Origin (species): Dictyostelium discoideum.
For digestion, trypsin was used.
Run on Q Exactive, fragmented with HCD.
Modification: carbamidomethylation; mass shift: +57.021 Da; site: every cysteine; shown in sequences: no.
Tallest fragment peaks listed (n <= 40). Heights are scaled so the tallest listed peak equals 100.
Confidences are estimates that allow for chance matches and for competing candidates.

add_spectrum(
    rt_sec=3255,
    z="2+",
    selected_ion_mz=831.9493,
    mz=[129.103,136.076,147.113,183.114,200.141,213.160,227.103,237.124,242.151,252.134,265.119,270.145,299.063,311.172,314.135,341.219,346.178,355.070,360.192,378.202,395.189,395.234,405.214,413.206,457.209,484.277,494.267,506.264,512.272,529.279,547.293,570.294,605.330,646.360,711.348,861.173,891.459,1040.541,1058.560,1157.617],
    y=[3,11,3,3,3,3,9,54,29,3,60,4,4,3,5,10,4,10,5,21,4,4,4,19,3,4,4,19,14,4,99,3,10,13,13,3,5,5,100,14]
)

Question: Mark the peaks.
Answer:
y1	147.113
y5	547.293
y6	646.360
y10	1058.560
y11	1157.617
b2	265.119
b3	378.202
b4	506.264
b5	605.330
y1-H2O	129.103
y5-H2O	529.279
y10-H2O	1040.541
b3-H2O	360.192
a2	237.124
int(PE)	227.103
int(LQ)	242.151
int(PAT-H2O)	252.134
int(PAT)	270.145
int(PES)	314.135
int(LQV)	341.219
int(YLQ)	405.214
int(VPES)	413.206
int(PESVV)	512.272
imm(Y)	136.076

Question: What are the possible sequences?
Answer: TYLQVPESVVPATMK 99%